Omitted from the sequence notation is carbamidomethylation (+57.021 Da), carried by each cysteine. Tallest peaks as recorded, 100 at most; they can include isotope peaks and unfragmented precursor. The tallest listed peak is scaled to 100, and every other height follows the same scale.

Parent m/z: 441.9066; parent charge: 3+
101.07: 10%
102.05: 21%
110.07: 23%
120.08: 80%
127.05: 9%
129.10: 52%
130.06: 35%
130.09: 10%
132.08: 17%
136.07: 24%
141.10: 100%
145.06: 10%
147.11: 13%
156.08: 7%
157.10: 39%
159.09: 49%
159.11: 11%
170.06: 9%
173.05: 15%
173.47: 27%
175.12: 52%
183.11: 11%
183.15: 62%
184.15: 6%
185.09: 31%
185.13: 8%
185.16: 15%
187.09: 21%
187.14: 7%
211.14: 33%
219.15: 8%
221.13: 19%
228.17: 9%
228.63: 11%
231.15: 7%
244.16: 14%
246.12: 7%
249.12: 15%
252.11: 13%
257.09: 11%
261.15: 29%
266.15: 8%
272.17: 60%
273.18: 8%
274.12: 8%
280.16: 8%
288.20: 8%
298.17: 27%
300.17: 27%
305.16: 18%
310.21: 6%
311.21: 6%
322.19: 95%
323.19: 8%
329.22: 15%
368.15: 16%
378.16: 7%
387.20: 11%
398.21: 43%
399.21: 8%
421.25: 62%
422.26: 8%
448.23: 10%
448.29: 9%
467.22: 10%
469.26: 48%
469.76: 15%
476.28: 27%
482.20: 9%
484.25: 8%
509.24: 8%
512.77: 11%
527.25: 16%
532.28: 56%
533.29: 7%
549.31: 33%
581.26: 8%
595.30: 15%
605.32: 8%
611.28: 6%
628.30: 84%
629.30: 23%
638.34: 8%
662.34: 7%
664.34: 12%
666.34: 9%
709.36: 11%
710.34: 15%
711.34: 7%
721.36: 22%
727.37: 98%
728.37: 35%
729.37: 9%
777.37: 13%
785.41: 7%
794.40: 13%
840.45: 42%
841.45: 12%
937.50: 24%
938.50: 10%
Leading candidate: LWSPIVTEHNK (prob. 99%)
PTMs: none
Monoisotopic mass: 1322.6983 Da
Intensity explained: 44%
Bond coverage: 9 of 10
Source protein: PDZ and LIM domain protein 3 (ROHU_021424, A0A498MUC4)
Location: 1183-1193
Identified fragments: 147.11 y1 +K, 261.15 y2 +N, 398.21 y3 +H, 527.25 y4 +E, 628.30 y5 +T, 727.37 y6 +V, 840.45 y7 +I, 937.50 y8 +P, 469.26 y8 2+, 512.77 y9 2+ +S, 300.17 b2 +LW, 387.20 b3 +S, 484.25 b4 +P, 532.28 b9 2+, 129.10 y1-H2O, 130.09 y1-NH3, 509.24 y4-H2O, 709.36 y6-H2O, 710.34 y6-NH3, 272.17 a2, 280.16 internal SPI-H2O, 298.17 internal SPI, 310.21 internal PIV, 368.15 internal TEH, 467.22 internal VTEH, 482.20 internal TEHN, 102.05 immonium E, 110.07 immonium H, 159.09 immonium W, 273.18 a2 isotope, 399.21 y3 isotope, 469.76 y8 2+ isotope, 629.30 y5 isotope, 711.34 y6-NH3 isotope, 728.37 y6 isotope, 729.37 y6 2nd isotope, 841.45 y7 isotope, 938.50 y8 isotope

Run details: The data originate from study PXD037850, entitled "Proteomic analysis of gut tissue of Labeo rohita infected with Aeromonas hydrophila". Sample organism: Labeo rohita. Recorded for this sample: material: intestine tissue; treatment: vehicle (PBS injection); time: 48 hours post infection. Enzymatic digestion was performed using trypsin. Fragmentation: HCD; instrument: Orbitrap Fusion.